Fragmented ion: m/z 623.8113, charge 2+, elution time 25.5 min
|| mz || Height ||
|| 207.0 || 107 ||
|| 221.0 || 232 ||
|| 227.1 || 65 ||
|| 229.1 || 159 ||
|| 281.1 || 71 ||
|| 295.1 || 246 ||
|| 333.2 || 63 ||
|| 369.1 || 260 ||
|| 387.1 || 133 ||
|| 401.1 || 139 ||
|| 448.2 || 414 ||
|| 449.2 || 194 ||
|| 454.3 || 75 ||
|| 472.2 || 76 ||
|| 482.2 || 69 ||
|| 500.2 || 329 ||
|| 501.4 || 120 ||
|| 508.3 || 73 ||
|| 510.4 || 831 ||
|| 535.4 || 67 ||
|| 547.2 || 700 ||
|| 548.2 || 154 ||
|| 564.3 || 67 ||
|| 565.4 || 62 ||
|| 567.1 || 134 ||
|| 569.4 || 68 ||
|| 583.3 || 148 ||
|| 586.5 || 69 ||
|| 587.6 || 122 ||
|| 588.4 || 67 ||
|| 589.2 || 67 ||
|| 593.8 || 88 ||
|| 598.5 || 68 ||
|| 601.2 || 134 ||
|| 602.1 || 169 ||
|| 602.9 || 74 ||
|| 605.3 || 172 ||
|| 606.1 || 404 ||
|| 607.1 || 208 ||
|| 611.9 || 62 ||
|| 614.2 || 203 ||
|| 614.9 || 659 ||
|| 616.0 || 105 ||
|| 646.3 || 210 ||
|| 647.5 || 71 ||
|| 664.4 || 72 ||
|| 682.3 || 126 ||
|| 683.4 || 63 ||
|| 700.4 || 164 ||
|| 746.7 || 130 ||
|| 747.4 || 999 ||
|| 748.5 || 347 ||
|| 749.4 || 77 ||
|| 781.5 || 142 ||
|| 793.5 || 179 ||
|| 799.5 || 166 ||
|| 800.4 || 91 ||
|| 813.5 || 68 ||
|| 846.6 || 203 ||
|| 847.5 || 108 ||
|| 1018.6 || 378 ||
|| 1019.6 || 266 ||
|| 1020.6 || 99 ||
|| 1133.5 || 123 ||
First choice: IDGDVTVVN(+0.98)GEK [high, 98%]
Modifications: deamidation on N9
Matched intensity: 55%
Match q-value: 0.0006
Protein: Anti-sigma-W factor RsiW (rsiW, Q45588)
Stretches of unproven order: G3-D4, G10-K12
Interpreted peaks: y7 (747.4) | y5 (547.2) | p-18^2 (614.9) | y4 (448.2) | y10 (1018.6) | y7 isotope (748.5) | b5 (500.2) | y10 isotope (1019.6) | y6 (646.3) | y8 (846.6) | b8 (799.5) | b7 (700.4) | b2 (229.1) | y5 isotope (548.2) | b6-18 (583.3) | b8-18 (781.5) | b4 (401.1) | b6 (601.2) | b7-18 (682.3) | y11 (1133.5) | b5 isotope (501.4) | y8 isotope (847.5) | b8 isotope (800.4) | y6 isotope (647.5) | b5-18 (482.2) | y3 (333.2)

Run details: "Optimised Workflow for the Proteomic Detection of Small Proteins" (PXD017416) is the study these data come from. The specimen is from Bacillus subtilis subsp. subtilis str. 168. Recorded for this sample: strain: 168 trp+; material: cells (intracellular proteins); extract: Lys-C digest; method: LTQ Orbitrap Elite, CID. These are CID spectra. Fragments were measured at unit resolution, so match them within 0.5 m/z.